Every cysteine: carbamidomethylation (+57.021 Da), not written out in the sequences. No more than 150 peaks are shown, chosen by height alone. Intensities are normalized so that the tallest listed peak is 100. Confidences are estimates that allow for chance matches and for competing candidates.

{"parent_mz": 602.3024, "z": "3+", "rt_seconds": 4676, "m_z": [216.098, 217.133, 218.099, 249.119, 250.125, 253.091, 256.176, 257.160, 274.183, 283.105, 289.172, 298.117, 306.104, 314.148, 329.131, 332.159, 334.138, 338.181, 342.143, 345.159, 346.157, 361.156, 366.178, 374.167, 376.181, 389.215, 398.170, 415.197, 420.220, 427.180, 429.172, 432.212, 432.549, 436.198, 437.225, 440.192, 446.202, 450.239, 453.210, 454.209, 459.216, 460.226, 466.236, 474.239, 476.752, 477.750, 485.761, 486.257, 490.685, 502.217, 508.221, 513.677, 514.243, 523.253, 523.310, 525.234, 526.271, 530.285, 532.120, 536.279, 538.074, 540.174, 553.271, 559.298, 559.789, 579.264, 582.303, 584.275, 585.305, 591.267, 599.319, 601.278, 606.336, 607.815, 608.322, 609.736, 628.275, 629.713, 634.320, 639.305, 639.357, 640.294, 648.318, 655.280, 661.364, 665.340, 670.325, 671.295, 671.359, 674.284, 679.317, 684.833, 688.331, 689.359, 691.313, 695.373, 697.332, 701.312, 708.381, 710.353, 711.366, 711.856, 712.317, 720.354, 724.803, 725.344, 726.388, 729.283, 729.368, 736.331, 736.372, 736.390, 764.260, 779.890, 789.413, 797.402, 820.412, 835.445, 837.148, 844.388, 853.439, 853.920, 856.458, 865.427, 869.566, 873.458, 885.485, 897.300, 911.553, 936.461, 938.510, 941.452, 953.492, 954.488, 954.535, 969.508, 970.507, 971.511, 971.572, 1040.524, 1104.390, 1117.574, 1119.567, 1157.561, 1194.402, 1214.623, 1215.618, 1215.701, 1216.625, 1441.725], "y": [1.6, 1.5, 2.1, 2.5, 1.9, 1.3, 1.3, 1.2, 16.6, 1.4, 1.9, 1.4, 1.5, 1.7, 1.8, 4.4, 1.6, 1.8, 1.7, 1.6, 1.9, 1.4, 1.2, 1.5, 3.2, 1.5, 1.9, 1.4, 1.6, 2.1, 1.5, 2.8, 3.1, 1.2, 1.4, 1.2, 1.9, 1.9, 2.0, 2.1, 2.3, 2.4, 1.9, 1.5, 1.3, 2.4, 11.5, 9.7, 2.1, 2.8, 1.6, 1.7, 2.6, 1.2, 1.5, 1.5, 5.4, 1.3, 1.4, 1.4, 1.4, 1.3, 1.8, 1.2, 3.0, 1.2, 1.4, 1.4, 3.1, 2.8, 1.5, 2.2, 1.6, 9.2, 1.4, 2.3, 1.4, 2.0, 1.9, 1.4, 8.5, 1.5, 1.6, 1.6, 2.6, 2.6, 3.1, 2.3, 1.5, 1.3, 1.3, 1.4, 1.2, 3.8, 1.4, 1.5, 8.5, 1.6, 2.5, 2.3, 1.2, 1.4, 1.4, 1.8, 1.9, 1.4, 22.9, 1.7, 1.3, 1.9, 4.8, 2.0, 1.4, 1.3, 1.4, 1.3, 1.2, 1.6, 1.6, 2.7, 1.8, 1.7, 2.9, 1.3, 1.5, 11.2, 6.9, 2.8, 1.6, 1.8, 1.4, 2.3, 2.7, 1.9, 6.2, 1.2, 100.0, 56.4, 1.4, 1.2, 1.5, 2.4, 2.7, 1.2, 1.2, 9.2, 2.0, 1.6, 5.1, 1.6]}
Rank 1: VEFTNPFPFSLHDVR
ID confidence: near certain
Competing matches: n/a
Mods: none
Chemical formula: C85H121N21O23
Calculated monoisotopic mass: 1803.8944 Da
Precursor error: -5.0 ppm
Matched intensity: 59%
Bond coverage: 10 of 14
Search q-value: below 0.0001
Order not fixed by the main ion series: V1-F3, T4-N5, V14-R15
Explained peaks: 274.183 = y2, 389.215 = y3, 526.271 = y4, 639.357 = y5, 726.388 = y6, 873.458 = y7, 437.225 = y7^2+, 970.507 = y8, 485.761 = y8^2+, 1117.574 = y9, 559.298 = y9^2+, 1214.623 = y10, 607.815 = y10^2+, 376.181 = b3, 591.267 = b5, 688.331 = b6, 256.176 = y2-H2O, 257.160 = y2-NH3, 708.381 = y6-H2O, 953.492 = y8-NH3, 476.752 = y8-H2O^2+, 779.890 = y13-H2O^2+, 459.216 = b4-H2O, 670.325 = b6-H2O, 671.295 = b6-NH3, 216.098 = internal TN, 253.091 = internal HD, 314.148 = internal PFS-H2O, 332.159 = internal PFS, 338.181 = internal SLH, 366.178 = internal LHD, 453.210 = internal SLHD, 582.303 = internal PFSLH, 689.359 = internal PFPFSL, 697.332 = internal PFSLHD, 608.322 = y10^2+ 13C, 954.488 = y8-NH3 13C, 971.511 = y8 13C, 1215.618 = y10 13C

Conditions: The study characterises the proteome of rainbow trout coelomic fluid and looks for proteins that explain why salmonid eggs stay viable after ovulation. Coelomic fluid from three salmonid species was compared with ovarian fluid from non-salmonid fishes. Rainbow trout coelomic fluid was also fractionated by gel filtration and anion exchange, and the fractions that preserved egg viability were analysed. Peptides were generated by digestion with trypsin. Instrument for these spectra: timsTOF Pro.